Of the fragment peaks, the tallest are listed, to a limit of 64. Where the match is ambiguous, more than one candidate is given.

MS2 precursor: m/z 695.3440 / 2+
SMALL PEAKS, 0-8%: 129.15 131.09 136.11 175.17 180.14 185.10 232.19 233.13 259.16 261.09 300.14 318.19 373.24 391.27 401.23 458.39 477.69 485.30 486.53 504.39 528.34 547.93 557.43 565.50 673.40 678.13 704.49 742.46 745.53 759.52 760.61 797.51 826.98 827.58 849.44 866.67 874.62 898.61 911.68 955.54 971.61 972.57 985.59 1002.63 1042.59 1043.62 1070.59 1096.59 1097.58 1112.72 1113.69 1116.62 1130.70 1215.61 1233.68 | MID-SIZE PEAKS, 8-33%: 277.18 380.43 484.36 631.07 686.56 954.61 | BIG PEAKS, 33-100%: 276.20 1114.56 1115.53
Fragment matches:
- 175.17: y1 +R
- 276.20: y2 +T
- 504.39: y4 +ID
- 759.52: y6 +VR
- 380.43: y6^2
- 874.62: y7 +D
- 971.61: y8 +P
- 565.50: y10^2 +GT
- 631.07: y11^2 +M
- 261.09: b2 +EM
- 318.19: b3 +G
- 1114.56: b10
- 1215.61: b11 +T
- 259.16: y2-NH3
- 373.24: y3-H2O
- 742.46: y6-NH3
- 954.61: y8-NH3
- 300.14: b3-H2O
- 401.23: b4-H2O
- 1096.59: b10-H2O
- 233.13: a2
- 686.56: prec-H2O^2
- 760.61: y6 iso1
- 955.54: y8-NH3 iso1
- 972.57: y8 iso1
- 1115.53: b10 iso1
Shortlist: {"EMGTPDVRIDTR": 0.99}
Modified residues: none
Monoisotopic mass: 1388.6718 Da
Error: +1.2 ppm
Protein: Large ribosomal subunit protein eL31 (RPL31, P62899)
Location: 56-67

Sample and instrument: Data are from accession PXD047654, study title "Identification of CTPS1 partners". Taxon: Homo sapiens. Experimental condition: strain: HEK293T; material: cells; extract: GFP-Trap immunoprecipitate, on-bead tryptic digest. Enzymatic digestion was performed using trypsin. Acquisition: HCD on Orbitrap Fusion. Expect fragment mass errors of up to 0.5 m/z.